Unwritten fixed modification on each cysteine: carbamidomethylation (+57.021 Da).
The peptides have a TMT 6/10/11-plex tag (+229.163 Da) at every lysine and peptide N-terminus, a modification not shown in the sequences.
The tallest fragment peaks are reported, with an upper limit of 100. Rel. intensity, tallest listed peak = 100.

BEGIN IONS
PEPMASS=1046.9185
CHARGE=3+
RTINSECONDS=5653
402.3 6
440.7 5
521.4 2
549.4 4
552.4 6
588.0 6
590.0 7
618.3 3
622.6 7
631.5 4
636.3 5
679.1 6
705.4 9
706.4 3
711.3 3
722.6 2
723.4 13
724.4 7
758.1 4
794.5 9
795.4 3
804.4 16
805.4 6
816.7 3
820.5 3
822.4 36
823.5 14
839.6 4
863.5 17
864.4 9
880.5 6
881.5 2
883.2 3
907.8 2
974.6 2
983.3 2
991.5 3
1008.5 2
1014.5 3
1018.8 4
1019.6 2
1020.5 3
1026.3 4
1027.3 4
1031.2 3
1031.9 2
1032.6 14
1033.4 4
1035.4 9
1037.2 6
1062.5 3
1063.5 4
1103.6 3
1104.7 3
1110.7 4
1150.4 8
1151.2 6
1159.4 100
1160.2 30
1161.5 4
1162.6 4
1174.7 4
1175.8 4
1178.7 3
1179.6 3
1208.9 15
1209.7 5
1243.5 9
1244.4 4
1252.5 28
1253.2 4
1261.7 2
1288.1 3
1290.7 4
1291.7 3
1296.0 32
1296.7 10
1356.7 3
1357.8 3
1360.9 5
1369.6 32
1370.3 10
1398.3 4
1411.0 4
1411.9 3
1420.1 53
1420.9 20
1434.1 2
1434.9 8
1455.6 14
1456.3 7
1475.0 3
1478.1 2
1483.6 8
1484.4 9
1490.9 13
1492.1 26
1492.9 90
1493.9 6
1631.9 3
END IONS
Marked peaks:
y8 880.5
y9 1008.5
y13 1420.9
y16^2 839.6
y22^2 1110.7
y23^2 1159.4
y24^2 1208.9
y25^2 1252.5
y26^2 1296.0
y27^2 1369.6
y28^2 1420.1
b2 402.3
b3 549.4
b4 636.3
b5 723.4
b6 822.4
b8 1032.6
b9 1103.6
b10 1174.7
b11 1261.7
b15 1631.9
y8-NH3 863.5
b4-H2O 618.3
b5-H2O 705.4
a3 521.4
a6 794.5
b5-H2O 13C 706.4
b5 13C 724.4
b6 13C 823.5
y8-NH3 13C 864.4
y8 13C 881.5
b8 13C 1033.4
b9 13C 1104.7
Candidates, best first:
#1 ATFSSVPLAASISAVSLEVAQPGPSNRPR: 99%
Molecular formula: C135[13C]4H229N38[15N]O43 | Precursor error: +9.6 ppm | Explained intensity: 50% | Bonds covered: 16 of 28 | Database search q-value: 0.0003 | From protein: Basement membrane-specific heparan sulfate proteoglycan core protein (HSPG2, P98160) | Residues: 1495-1523 | Organism: Homo sapiens | Stretches of unproven order: I12-S13, A14-V15, L17-A20, P22-R29

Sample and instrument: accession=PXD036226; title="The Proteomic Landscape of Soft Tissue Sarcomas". This sample is of Homo sapiens origin. Experimental condition: material: formalin-fixed paraffin-embedded tumour tissue; clinical group: soft tissue sarcoma; mixed: 10 sarcoma patient samples plus pooled reference; fraction: high-pH fraction 04. The proteins had been digested by trypsin. MS instrument: Orbitrap Fusion Lumos | fragmentation: CID. Low-resolution MS/MS; allow 0.5 m/z on fragment masses.